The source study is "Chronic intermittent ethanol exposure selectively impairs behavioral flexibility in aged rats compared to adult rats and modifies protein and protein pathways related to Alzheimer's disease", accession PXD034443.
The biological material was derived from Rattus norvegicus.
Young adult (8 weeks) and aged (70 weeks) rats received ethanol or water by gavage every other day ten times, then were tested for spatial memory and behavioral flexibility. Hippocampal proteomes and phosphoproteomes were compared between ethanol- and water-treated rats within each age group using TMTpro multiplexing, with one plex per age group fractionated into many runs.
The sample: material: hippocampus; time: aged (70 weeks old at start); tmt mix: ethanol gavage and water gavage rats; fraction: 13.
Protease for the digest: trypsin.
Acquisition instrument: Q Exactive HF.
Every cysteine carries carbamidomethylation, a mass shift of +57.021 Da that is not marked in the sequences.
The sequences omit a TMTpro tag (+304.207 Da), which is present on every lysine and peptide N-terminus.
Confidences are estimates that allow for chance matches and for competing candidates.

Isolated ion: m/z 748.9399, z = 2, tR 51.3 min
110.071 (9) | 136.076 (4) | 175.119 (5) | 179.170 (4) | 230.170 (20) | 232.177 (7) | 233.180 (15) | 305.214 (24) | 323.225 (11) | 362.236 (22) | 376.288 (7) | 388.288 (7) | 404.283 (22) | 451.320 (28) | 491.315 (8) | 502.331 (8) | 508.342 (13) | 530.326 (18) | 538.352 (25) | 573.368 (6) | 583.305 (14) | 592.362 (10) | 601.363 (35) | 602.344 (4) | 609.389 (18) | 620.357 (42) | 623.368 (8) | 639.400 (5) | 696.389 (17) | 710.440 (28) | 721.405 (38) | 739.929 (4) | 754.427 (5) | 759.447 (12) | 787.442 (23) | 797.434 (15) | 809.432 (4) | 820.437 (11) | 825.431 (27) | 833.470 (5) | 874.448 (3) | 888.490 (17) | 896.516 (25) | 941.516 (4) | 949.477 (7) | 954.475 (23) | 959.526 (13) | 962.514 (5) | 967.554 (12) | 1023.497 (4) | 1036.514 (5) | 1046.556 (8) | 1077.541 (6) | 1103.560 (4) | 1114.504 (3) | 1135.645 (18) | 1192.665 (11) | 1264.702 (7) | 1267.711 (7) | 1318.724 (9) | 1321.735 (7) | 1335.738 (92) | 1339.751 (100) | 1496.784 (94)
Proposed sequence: GPAAWTASK
Confidence in the match: 99%
Precursor error: +0.6 ppm
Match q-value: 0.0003
Protein: RCG53787 (Pdcd2l, A6JA87)
Position in protein: 23-31
Assignments: y(1) +K (451.320); y(2) +S (538.352); y(3) +A (609.389); y(4) +T (710.440); y(5) +W (896.516); y(6) +A (967.554); y(8) +PA (1135.645); b(1) +G (362.236); b(3) +PA (530.326); b(4) +A (601.363); b(5) +W (787.442); b(6) +T (888.490); b(7) +A (959.526); b(8) +S (1046.556); y(3)-NH3 (592.362); b(7)-H2O (941.516); a(3) (502.331); a(4) (573.368); a(5) (759.447); p-H2O^2 (739.929); intact tag (305.214)